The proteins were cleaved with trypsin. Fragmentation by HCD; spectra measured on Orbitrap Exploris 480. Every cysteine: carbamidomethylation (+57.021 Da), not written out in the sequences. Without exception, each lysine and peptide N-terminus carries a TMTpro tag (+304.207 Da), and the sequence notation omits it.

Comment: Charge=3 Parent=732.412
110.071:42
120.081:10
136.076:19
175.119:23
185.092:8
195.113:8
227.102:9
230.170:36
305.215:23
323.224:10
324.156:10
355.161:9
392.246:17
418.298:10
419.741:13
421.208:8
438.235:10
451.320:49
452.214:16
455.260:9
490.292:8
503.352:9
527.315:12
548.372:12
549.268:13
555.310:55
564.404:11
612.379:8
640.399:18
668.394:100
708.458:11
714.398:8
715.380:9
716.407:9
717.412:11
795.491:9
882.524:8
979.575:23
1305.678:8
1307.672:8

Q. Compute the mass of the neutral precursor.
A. The value is 2194.214 Da, the product of (m/z − 1.00728) and 3.

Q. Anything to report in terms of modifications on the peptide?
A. No, there is none to report.

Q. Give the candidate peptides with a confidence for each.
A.
1. SYLPPPEQPSSGSLK (confidence 99%)

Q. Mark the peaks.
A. 136.076 immonium Y, 185.092 int(PS), 195.113 int(PP), 227.102 int(PE), 305.215 cleaved tag, 324.156 int(PPE), 355.161 int(PEQ), 392.246 b1, 421.208 int(PPPE), 451.320 y1, 452.214 int(PPEQ), 490.292 y7++, 527.315 a2, 549.268 int(PPPEQ), 555.310 b2, 564.404 y2, 640.399 a3, 668.394 b3, 708.458 y4, 795.491 y5, 882.524 y6, 979.575 y7

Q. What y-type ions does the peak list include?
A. y1, y2, y4, y5, y6 and y7.

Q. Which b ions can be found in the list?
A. b1, b2 and b3.

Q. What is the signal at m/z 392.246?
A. The peak at m/z 392.246 is the ion b1, which here means the first residue (S), charge 1+.